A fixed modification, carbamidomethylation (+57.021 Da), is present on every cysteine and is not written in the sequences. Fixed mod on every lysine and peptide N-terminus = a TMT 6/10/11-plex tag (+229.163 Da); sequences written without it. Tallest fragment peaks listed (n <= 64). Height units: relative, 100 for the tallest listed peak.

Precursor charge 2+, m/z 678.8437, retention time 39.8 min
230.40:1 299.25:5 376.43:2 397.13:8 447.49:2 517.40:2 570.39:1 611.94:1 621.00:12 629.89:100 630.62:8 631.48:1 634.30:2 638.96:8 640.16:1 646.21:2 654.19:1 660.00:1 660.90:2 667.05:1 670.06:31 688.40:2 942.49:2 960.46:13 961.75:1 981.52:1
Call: S[Phospho]PGTEEAK, 90%
Monoisotopic mass: 1355.6740 Da; Precursor error: -0.8 ppm; Share of listed intensity explained: 73%; Cleavages seen: 2 of 7
What each peak is:
* 376.43 = y1
* 397.13 = b1
* 629.89 = precursor-H3PO4++
* 670.06 = precursor-H2O++
* 960.46 = y7

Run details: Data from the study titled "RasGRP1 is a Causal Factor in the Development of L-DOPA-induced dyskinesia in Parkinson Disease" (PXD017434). Sample species: Mus musculus. Cleavage enzyme: trypsin. Instrument: Orbitrap Fusion (fragmentation by CID). Fragments were measured at unit resolution, so match them within 0.5 m/z.